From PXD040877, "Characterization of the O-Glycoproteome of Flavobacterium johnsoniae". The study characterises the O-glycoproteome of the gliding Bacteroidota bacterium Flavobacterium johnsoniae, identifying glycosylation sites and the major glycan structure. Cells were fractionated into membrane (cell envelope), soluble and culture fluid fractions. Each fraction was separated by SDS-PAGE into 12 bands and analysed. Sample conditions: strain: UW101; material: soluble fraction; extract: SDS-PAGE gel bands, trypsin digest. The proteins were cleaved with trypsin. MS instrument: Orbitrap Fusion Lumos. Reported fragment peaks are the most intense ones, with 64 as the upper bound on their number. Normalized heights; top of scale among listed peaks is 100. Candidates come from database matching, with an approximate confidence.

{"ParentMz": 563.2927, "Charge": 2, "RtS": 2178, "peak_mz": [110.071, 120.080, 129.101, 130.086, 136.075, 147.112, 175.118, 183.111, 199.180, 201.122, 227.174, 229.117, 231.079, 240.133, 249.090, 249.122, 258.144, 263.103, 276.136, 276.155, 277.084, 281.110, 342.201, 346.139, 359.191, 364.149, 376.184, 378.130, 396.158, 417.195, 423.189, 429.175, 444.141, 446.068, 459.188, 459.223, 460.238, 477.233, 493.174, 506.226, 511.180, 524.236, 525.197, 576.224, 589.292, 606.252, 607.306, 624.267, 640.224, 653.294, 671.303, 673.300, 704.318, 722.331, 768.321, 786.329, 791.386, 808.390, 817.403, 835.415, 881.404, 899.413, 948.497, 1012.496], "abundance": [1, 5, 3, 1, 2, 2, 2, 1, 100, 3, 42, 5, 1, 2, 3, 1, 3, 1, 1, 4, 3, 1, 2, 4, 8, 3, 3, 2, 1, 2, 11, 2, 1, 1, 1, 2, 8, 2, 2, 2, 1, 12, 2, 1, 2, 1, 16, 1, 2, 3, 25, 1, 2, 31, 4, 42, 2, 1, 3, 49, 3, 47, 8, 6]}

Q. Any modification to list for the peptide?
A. Yes, specifically oxidation on M7.

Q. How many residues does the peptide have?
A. A total of 9 residues.

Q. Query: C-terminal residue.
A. Lysine, written K.

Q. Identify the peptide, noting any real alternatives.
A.
- LLIDFTM[Oxidation]EK, probability 0.99

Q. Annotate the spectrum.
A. 199.180 [a2], 835.415 [y7-CH4SO], 899.413 [y7], 786.329 [y6], 227.174 [b2], 722.331 [y6-CH4SO], 671.303 [y5], 607.306 [y5-CH4SO], 524.236 [y4], 423.189 [y3], 359.191 [y3-CH4SO], 948.497 [y8-CH4SO], 460.238 [y4-CH4SO], 1012.496 [y8], 229.117 [internal-ID], 120.080 [imm(F)], 346.139 [internal-DFT-H2O], 276.155 [y2], 768.321 [y6-H2O], 201.122 [internal-ID-CO], 129.101 [y1-H2O], 653.294 [y5-H2O], 364.149 [internal-DFT], 881.404 [y7-H2O], 258.144 [y2-H2O], 249.090 [internal-TM[Oxidation]], 277.084 [internal-M[Oxidation]E], 376.184 [internal-IDF], 378.130 [internal-TM[Oxidation]E], 147.112 [y1], 342.201 [internal-LID], 477.233 [internal-IDFT], 506.226 [y4-H2O], 525.197 [internal-FTM[Oxidation]E], 511.180 [internal-DFTM[Oxidation]], 263.103 [internal-DF], 249.122 [internal-FT], 231.079 [internal-TM[Oxidation]-H2O], 130.086 [y1-NH3], 396.158 [internal-FTM[Oxidation]]

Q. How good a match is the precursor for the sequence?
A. Error in ppm: -7.0 (calculated m/z 563.2967).

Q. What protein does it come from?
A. DNA 3'-5' helicase (Fjoh_0699, A5FM41), residues 166 to 174.